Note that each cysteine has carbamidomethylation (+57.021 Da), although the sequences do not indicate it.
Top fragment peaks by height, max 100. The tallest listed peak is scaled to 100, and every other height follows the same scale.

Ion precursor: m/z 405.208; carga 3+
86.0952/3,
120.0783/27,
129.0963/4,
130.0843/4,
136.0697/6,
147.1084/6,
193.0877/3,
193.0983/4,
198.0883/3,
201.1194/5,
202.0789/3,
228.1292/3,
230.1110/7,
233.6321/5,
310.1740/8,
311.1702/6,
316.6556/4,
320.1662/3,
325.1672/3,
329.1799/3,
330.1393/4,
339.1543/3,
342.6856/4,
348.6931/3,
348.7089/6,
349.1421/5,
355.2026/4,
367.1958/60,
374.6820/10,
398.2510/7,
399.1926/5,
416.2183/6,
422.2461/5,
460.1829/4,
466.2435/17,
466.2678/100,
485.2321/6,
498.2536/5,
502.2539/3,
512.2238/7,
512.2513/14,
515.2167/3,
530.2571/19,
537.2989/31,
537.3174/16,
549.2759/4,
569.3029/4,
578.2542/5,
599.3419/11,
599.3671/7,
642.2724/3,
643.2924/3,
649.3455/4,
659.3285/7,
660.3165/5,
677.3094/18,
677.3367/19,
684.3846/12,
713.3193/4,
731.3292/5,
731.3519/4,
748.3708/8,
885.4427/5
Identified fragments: 310.1740 = y2 +YK; 367.1958 = y3 +G; 466.2678 = y4 +V; 233.6321 = y4²⁺; 537.2989 = y5 +A; 684.3846 = y6 +F; 342.6856 = y6²⁺; 885.4427 = y8 +SN; 201.1194 = b2 +VT; 329.1799 = b3 +Q; 416.2183 = b4 +S; 530.2571 = b5 +N; 677.3367 = b6 +F; 748.3708 = b7 +A; 130.0843 = y1-NH3; 498.2536 = y9-H2O²⁺; 549.2759 = y10-NH3²⁺; 311.1702 = b3-H2O; 399.1926 = b4-NH3; 512.2513 = b5-H2O; 731.3292 = b7-NH3; 230.1110 = int(TQ); 330.1393 = int(QSN); 120.0783 = immonium F
Candidate: VTQSNFAVGYK
Estimated probability: 99%
Molecular formula: C55H84N14O17
Calculated monoisotopic mass: 1212.6139 Da
Intensity explained: 63%
Backbone bonds with an ion: 8 of 10
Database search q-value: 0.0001
Protein: Non-selective voltage-gated ion channel VDAC1 (VDAC1, P21796)
Residues: 164-174
Organism: Homo sapiens
Observed mass: 1212.602 Da

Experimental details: The analysed material came from Homo sapiens. Conditions of this sample: strain: induced pluripotent stem cell line 606A1, passage 46; material: cell lysate. Proteolysis: trypsin. The instrument in this experiment was TripleTOF 5600.